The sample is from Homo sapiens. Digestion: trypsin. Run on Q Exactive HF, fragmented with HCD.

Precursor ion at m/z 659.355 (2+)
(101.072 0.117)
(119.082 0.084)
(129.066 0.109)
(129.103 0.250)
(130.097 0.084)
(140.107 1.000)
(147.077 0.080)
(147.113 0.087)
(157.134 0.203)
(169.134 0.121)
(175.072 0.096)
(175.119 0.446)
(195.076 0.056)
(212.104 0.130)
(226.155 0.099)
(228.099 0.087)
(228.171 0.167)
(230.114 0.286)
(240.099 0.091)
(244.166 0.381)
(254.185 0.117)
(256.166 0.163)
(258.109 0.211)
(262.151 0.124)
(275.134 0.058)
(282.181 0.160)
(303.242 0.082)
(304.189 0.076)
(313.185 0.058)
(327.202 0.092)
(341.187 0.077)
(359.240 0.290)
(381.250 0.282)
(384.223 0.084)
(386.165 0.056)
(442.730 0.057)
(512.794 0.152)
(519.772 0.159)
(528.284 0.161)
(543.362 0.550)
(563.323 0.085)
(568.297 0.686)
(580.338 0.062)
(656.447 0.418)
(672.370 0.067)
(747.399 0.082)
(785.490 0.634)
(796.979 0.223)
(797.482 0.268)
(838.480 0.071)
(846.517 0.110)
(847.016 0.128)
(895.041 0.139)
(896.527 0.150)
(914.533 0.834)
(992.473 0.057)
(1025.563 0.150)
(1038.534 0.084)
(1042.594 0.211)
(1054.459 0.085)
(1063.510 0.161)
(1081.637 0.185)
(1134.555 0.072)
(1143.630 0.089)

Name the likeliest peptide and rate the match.
SSTQEEIK(prop)K(prop)R
Assignment confidence: 0.90

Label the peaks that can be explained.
{"Imm-Q": 101.072, "a2": 147.077, "b2": 175.072, "y1": 175.119, "b3-H2O": 258.109, "y2": 359.240, "b4-H2O": 386.165, "y7-H2O^2": 512.794, "y3": 543.362, "y8-H2O^2": 563.323, "y4": 656.447, "y5": 785.490, "y6-H2O": 896.527, "y6": 914.533, "y7-NH3": 1025.563, "y7": 1042.594, "y8": 1143.630}

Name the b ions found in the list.
b2.